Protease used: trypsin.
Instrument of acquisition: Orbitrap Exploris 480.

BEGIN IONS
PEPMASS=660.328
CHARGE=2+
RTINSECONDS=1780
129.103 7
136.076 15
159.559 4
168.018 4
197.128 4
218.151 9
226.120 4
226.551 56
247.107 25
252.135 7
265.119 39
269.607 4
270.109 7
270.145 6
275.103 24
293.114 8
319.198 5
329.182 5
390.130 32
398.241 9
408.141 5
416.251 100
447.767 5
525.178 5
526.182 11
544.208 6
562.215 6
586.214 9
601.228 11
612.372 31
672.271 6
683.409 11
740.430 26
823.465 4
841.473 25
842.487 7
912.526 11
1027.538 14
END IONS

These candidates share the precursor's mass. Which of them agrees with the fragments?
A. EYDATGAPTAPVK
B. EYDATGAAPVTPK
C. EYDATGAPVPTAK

The answer is C, EYDATGAPVPTAK. b and y ions that find a matching peak: 8 for A, 8 for B and 11 for C.

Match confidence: almost certain, 99%
What each peak is:
y4 416.251
a2 265.119
b3-H2O 390.130
y6 612.372
y8 740.430
y9 841.473
b2-H2O 275.103
imm(Y) 136.076
y11 1027.538
y7 683.409
y10 912.526
y2 218.151
y4-H2O 398.241
b2 293.114
y1-H2O 129.103
int(PTA-H2O) 252.135
int(PTA) 270.145
b5-H2O 562.215
y3 319.198
b3 408.141
y9-H2O 823.465
int(GAP) 226.120
int(PV) 197.128